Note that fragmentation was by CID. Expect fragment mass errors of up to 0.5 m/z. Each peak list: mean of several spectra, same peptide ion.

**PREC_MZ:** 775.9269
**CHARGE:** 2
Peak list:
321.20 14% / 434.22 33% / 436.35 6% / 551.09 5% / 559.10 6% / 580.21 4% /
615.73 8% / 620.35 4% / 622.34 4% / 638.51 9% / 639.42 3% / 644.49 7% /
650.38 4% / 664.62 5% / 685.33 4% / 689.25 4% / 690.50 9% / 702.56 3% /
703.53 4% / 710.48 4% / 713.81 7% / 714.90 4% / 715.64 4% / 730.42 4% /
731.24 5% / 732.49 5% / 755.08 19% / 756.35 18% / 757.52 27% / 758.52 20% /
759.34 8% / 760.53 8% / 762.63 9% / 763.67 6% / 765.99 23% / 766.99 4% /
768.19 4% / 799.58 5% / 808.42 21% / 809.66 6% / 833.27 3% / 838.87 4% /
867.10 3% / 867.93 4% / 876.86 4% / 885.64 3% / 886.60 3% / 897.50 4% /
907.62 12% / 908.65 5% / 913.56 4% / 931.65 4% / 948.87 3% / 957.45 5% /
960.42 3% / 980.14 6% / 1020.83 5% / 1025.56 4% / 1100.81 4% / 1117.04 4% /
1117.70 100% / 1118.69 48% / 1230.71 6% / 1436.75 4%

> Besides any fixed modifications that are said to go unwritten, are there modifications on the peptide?
Yes. Modification(s): dimethylation on the N-terminus and dimethylation on K13.

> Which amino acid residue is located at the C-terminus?
Lysine (K)

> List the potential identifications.
[Dimethyl]-EYIPIVGISDFNK[Dimethyl]
Est. probability: 99%

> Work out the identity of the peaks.
mz,ion
1117.70,y10
1118.69,y10 isotope
434.22,b3
808.42,y7
321.20,b2
907.62,y8
638.51,y5
615.73,y11++
644.49,b5
1230.71,y11
436.35,y3
1020.83,y9
908.65,y8 isotope
913.56,b8
620.35,y5-H2O
885.64,a8
639.42,y5 isotope

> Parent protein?
Aspartate aminotransferase, cytoplasmic isozyme 1 (ASP2, P46645), residues 68 to 80.

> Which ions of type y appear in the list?
y3, y5, y7, y8, y9, y10 and y11.

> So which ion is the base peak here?
The peak at m/z 1117.70 is y10: the last 10 residues (PIVGISDFNK), charge 1+.